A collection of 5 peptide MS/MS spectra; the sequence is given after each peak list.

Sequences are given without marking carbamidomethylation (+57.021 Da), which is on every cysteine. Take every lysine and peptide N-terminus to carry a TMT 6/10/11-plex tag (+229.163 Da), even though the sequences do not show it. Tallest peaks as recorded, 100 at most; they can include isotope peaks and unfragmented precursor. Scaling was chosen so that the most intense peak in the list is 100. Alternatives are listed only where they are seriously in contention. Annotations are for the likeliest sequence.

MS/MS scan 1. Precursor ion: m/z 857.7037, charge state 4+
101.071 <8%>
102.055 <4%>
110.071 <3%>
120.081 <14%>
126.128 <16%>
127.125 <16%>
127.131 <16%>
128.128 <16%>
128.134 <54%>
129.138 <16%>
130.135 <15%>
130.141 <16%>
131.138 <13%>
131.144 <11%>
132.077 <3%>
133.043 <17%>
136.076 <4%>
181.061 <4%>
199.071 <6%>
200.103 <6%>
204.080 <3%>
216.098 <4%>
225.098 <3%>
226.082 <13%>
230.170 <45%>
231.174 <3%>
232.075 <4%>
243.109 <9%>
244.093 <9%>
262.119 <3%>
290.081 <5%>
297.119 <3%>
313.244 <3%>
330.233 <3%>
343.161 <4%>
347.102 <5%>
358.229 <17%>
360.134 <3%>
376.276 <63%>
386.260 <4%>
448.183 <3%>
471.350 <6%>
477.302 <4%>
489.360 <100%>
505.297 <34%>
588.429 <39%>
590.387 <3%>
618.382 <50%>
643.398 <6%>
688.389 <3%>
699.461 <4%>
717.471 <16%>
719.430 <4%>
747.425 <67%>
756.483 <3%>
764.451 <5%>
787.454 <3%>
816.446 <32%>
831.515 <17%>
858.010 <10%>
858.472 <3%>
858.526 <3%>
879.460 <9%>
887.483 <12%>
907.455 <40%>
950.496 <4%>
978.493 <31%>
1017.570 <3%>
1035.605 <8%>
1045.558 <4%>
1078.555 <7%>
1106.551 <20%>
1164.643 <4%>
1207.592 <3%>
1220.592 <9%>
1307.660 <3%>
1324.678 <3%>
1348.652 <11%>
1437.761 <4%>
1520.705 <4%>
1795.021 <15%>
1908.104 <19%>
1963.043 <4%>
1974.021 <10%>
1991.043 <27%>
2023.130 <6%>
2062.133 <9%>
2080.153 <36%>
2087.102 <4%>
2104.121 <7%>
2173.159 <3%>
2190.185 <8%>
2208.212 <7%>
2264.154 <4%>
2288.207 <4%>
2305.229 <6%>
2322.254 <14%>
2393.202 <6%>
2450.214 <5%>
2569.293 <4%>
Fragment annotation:
| m/z | ion |
|---|---|
| 376.276 | y(1) |
| 489.360 | y(2) |
| 588.429 | y(3) |
| 717.471 | y(4) |
| 831.515 | y(5) |
| 1035.605 | y(7) |
| 1164.643 | y(8) |
| 1324.678 | y(9) |
| 1437.761 | y(10) |
| 1795.021 | y(11) |
| 1908.104 | y(12) |
| 2023.130 | y(13) |
| 2080.153 | y(14) |
| 2208.212 | y(15) |
| 2322.254 | y(16) |
| 358.229 | b(1) |
| 505.297 | b(2) |
| 618.382 | b(3) |
| 747.425 | b(4) |
| 907.455 | b(5) |
| 978.493 | b(6) |
| 1106.551 | b(7) |
| 1220.592 | b(8) |
| 1348.652 | b(9) |
| 1520.705 | b(11) |
| 1991.043 | b(13) |
| 2104.121 | b(14) |
| 2264.154 | b(15) |
| 2393.202 | b(16) |
| 2450.214 | b(17) |
| 471.350 | y(2)-H2O |
| 699.461 | y(4)-H2O |
| 1307.660 | y(9)-NH3 |
| 2062.133 | y(14)-H2O |
| 2190.185 | y(15)-H2O |
| 2305.229 | y(16)-NH3 |
| 1974.021 | b(13)-NH3 |
| 2087.102 | b(14)-NH3 |
| 330.233 | a(1) |
| 477.302 | a(2) |
| 590.387 | a(3) |
| 719.430 | a(4) |
| 879.460 | a(5) |
| 950.496 | a(6) |
| 1078.555 | a(7) |
| 1963.043 | a(13) |
| 200.103 | internal AQ |
| 204.080 | internal CA-CO |
| 216.098 | internal NE-CO |
| 226.082 | internal NE-H2O |
| 232.075 | internal CA |
| 243.109 | internal QN |
| 244.093 | internal NE |
| 262.119 | internal FN |
| 290.081 | internal EC |
| 343.161 | internal NEV |
| 347.102 | internal CEG |
| 360.134 | internal CAQ |
| 448.183 | internal EGFN |
| 643.398 | internal GDIK |
| 101.071 | imm. Q |
| 102.055 | imm. E |
| 120.081 | imm. F |
| 133.043 | imm. C(cam) |
| 230.170 | intact tag |
| 126.128 | reporter ion |
| 127.125 | reporter ion |
| 127.131 | reporter ion |
| 128.128 | reporter ion |
| 128.134 | reporter ion |
| 129.138 | reporter ion |
| 130.135 | reporter ion |
| 130.141 | reporter ion |
| 131.138 | reporter ion |
| 131.144 | reporter ion |
| 231.174 | intact tag isotope |
Match: QFLECAQNQGDIKLCEGFNEVLK - high, 99%
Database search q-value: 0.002

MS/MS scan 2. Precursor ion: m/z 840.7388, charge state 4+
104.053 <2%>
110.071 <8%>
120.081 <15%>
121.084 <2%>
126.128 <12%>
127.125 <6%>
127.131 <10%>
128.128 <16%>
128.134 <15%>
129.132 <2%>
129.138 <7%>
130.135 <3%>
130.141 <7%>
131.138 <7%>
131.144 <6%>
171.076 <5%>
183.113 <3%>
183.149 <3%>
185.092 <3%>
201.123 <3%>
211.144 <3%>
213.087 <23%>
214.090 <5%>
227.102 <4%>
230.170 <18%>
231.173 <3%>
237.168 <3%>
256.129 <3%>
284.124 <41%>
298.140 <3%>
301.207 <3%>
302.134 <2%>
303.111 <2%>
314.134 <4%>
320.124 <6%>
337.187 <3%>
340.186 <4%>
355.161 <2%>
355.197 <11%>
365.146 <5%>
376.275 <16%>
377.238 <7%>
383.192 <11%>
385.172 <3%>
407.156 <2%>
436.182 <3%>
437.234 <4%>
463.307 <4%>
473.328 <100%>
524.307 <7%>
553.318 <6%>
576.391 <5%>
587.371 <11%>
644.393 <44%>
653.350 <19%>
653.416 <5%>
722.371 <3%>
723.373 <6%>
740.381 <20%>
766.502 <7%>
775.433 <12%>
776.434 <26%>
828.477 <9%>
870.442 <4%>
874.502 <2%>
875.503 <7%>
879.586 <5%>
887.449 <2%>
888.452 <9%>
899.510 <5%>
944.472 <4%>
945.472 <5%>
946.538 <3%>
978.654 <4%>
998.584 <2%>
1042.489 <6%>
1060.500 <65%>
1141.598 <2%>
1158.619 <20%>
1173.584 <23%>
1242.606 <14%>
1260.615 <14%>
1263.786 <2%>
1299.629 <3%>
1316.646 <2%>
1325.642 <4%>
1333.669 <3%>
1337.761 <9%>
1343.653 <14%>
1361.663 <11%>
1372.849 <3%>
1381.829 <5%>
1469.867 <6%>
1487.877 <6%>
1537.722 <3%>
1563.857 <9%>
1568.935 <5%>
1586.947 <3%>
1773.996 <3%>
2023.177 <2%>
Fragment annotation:
| m/z | ion |
|---|---|
| 376.275 | y(1) |
| 463.307 | y(2) |
| 576.391 | y(3) |
| 828.477 | y(5) |
| 899.510 | y(6) |
| 998.584 | y(7) |
| 1337.761 | y(10) |
| 1563.857 | y(12) |
| 1773.996 | y(14) |
| 301.207 | b(1) |
| 653.416 | b(5) |
| 766.502 | b(6) |
| 879.586 | b(7) |
| 978.654 | b(8) |
| 1263.786 | b(11) |
| 1487.877 | b(13) |
| 1586.947 | b(14) |
| 2023.177 | b(18) |
| 1469.867 | b(13)-H2O |
| 1568.935 | b(14)-H2O |
| 110.071 | imm. H |
| 230.170 | intact tag |
| 126.128 | reporter ion |
| 127.125 | reporter ion |
| 127.131 | reporter ion |
| 128.128 | reporter ion |
| 128.134 | reporter ion |
| 129.132 | reporter ion |
| 129.138 | reporter ion |
| 130.135 | reporter ion |
| 130.141 | reporter ion |
| 131.138 | reporter ion |
| 131.144 | reporter ion |
| 231.173 | intact tag isotope |
Match: APVVGILVLDGHSVPLPEPLEVAHDLSK - fairly high, 90%
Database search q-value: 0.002

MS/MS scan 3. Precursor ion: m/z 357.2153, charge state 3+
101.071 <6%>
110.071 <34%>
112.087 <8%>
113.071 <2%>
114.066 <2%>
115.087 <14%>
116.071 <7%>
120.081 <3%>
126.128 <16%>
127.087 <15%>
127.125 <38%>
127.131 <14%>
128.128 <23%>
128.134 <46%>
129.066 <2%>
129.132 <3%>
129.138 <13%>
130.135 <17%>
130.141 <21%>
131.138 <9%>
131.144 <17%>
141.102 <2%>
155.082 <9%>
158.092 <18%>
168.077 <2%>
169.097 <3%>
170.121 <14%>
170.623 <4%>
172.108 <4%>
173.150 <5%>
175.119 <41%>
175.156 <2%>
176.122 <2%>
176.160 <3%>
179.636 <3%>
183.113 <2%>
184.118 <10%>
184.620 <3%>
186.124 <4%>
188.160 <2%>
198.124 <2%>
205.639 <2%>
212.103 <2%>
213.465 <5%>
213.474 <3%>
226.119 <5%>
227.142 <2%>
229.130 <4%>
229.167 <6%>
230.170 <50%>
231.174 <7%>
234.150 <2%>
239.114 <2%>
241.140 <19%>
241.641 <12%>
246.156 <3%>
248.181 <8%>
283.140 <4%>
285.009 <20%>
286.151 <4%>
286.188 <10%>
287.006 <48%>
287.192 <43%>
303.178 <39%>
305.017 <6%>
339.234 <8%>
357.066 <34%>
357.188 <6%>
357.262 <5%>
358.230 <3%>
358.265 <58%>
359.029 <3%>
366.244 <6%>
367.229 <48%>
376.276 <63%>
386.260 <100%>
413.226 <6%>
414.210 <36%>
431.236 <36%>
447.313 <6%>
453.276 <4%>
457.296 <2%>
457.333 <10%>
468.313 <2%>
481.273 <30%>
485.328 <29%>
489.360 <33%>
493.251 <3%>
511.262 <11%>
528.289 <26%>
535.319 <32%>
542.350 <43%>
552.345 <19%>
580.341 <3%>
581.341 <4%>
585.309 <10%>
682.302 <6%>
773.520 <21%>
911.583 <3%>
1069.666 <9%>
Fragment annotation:
| m/z | ion |
|---|---|
| 175.119 | y(1) |
| 246.156 | y(2) |
| 303.178 | y(3) |
| 431.236 | y(4) |
| 528.289 | y(5) |
| 585.309 | y(6) |
| 287.192 | b(1) |
| 386.260 | b(2) |
| 485.328 | b(3) |
| 542.350 | b(4) |
| 158.092 | y(1)-NH3 |
| 229.130 | y(2)-NH3 |
| 286.151 | y(3)-NH3 |
| 413.226 | y(4)-H2O |
| 414.210 | y(4)-NH3 |
| 511.262 | y(5)-NH3 |
| 457.333 | a(3) |
| 535.319 | prec²⁺ |
| 127.087 | internal GP-CO |
| 129.066 | internal GA |
| 155.082 | internal GP |
| 198.124 | internal PQ-CO |
| 226.119 | internal PQ |
| 283.140 | internal GPQ |
| 101.071 | imm. Q |
| 112.087 | imm. R-NH3 |
| 230.170 | intact tag |
| 126.128 | reporter ion |
| 127.125 | reporter ion |
| 127.131 | reporter ion |
| 128.128 | reporter ion |
| 128.134 | reporter ion |
| 129.132 | reporter ion |
| 129.138 | reporter ion |
| 130.135 | reporter ion |
| 130.141 | reporter ion |
| 131.138 | reporter ion |
| 131.144 | reporter ion |
| 176.122 | y(1) isotope |
| 231.174 | intact tag isotope |
Match: GVVGPQGAR - high, 99%
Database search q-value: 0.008

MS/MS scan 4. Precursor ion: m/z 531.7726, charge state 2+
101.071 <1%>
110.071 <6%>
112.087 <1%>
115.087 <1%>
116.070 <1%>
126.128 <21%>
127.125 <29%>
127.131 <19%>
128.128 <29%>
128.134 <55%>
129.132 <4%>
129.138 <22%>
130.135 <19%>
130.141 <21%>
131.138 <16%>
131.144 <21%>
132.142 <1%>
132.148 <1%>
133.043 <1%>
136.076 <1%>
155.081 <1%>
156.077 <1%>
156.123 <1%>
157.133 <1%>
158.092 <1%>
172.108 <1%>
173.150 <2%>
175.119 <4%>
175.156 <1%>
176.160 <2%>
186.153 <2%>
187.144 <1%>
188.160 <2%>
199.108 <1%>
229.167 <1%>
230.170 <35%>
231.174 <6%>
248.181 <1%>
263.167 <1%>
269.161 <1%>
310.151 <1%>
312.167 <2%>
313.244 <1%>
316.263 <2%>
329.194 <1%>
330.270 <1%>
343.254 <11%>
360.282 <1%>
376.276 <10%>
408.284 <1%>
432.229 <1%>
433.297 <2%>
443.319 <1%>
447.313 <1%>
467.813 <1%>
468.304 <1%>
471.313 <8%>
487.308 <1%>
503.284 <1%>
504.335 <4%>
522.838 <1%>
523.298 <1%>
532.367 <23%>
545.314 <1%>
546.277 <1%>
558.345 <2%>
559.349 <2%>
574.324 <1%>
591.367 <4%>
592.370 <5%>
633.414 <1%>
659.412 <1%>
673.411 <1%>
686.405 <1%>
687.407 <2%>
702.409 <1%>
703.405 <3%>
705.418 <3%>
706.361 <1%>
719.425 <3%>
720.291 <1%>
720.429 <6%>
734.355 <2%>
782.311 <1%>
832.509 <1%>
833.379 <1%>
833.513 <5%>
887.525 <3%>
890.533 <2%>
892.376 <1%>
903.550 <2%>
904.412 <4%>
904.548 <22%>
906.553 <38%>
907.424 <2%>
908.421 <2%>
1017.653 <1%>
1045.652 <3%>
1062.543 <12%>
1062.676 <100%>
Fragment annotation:
| m/z | ion |
|---|---|
| 175.119 | y(1) |
| 329.194 | y(3) |
| 720.291 | y(6) |
| 343.254 | b(1) |
| 503.284 | b(2) |
| 574.324 | b(3) |
| 734.355 | b(4) |
| 158.092 | y(1)-NH3 |
| 312.167 | y(3)-NH3 |
| 706.361 | a(4) |
| 1062.543 | prec |
| 112.087 | imm. R-NH3 |
| 133.043 | imm. C(cam) |
| 230.170 | intact tag |
| 126.128 | reporter ion |
| 127.125 | reporter ion |
| 127.131 | reporter ion |
| 128.128 | reporter ion |
| 128.134 | reporter ion |
| 129.132 | reporter ion |
| 129.138 | reporter ion |
| 130.135 | reporter ion |
| 130.141 | reporter ion |
| 131.138 | reporter ion |
| 131.144 | reporter ion |
| 132.142 | reporter ion isotope |
| 132.148 | reporter ion isotope |
| 231.174 | intact tag isotope |
Match: ICACPGR - fairly high, 90%
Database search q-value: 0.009

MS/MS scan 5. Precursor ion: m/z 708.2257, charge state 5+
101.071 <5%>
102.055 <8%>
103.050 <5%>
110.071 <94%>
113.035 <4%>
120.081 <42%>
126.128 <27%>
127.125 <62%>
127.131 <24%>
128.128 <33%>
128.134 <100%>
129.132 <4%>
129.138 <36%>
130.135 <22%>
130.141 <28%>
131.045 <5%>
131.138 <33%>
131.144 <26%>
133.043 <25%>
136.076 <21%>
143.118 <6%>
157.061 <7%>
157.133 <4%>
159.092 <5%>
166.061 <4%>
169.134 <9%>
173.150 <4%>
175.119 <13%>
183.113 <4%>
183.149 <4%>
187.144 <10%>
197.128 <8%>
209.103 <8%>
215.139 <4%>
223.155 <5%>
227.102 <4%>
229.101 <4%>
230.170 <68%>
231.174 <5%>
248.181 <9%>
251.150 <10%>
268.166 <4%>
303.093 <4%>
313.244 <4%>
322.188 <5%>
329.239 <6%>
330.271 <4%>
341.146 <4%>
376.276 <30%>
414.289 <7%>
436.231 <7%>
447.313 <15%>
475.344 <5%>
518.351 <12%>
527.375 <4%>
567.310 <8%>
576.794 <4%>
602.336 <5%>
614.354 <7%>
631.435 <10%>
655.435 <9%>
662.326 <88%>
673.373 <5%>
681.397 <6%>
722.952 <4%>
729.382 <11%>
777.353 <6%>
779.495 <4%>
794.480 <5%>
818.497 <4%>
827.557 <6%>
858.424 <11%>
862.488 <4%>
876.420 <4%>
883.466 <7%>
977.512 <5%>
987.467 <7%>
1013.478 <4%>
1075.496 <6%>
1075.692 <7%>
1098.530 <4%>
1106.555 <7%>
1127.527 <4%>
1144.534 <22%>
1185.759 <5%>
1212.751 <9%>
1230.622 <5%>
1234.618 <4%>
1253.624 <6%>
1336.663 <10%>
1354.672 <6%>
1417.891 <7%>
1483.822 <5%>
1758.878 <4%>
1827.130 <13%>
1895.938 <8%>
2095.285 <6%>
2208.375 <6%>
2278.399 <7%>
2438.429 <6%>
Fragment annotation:
| m/z | ion |
|---|---|
| 376.276 | y(1) |
| 447.313 | y(2) |
| 518.351 | y(3) |
| 631.435 | y(4) |
| 827.557 | y(6) |
| 329.239 | b(1) |
| 1075.692 | b(5) |
| 1212.751 | b(6) |
| 268.166 | internal PIG |
| 101.071 | imm. Q |
| 102.055 | imm. E |
| 110.071 | imm. H |
| 120.081 | imm. F |
| 133.043 | imm. C(cam) |
| 230.170 | intact tag |
| 126.128 | reporter ion |
| 127.125 | reporter ion |
| 127.131 | reporter ion |
| 128.128 | reporter ion |
| 128.134 | reporter ion |
| 129.132 | reporter ion |
| 129.138 | reporter ion |
| 130.135 | reporter ion |
| 130.141 | reporter ion |
| 131.138 | reporter ion |
| 131.144 | reporter ion |
| 231.174 | intact tag isotope |
Match: VLKEFHQAGKPIGLCCIAPVLAAK - fairly high, 90%
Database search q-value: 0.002

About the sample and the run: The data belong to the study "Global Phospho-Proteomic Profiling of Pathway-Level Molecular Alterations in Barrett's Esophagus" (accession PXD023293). Species: Homo sapiens. The protease here was trypsin. Acquired on Q Exactive HF-X. Charge deconvolution was applied to those fragments whose charge was readable.